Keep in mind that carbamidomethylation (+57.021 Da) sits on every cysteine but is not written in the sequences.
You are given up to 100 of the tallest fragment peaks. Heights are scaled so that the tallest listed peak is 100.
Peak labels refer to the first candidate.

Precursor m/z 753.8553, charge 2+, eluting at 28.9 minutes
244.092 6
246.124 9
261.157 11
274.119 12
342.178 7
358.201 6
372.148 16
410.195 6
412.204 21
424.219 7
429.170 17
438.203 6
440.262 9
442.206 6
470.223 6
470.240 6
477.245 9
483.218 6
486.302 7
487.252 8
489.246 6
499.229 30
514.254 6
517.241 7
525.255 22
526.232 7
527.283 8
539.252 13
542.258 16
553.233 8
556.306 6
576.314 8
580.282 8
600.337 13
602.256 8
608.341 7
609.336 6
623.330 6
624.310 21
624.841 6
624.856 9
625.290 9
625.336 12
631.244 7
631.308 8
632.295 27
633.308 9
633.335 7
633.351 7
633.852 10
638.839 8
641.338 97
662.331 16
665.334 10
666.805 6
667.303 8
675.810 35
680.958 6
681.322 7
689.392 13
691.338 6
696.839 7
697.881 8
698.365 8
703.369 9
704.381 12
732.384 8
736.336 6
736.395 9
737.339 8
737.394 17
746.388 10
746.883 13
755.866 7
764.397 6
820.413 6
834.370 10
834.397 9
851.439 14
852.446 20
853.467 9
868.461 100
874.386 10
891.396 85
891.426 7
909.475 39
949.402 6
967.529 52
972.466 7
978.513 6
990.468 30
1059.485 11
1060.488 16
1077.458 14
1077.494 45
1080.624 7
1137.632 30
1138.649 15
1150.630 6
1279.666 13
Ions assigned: {"y2": 261.157, "y3": 424.219, "y5": 662.331, "y7": 834.370, "y8": 891.396, "y9": 990.468, "y10": 1077.494, "y10 2+": 539.252, "y11 2+": 632.295, "y12 2+": 675.810, "b5": 517.241, "y8-NH3": 874.386, "y9-H2O": 972.466, "y10-H2O": 1059.485, "y10-NH3": 1060.488, "y12-H2O 2+": 666.805, "y12-NH3 2+": 667.303, "b4-H2O": 412.204, "b5-H2O": 499.229, "a5": 489.246}
Peptide: GVSWSVGGDHTYNK
Match probability: 99%
Modifications: none | Precursor error: +4.1 ppm | Neutral mass: 1505.696 Da | Residues whose order the peaks leave open: G1-V2, G8-D9, H10-T11, N13-K14

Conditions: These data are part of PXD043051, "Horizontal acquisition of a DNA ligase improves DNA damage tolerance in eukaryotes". The sample analysed here came from Adineta vaga. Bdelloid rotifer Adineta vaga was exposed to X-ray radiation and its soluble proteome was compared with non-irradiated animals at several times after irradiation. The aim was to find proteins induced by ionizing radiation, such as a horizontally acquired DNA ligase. Digested with trypsin. Instrument | timsTOF Pro.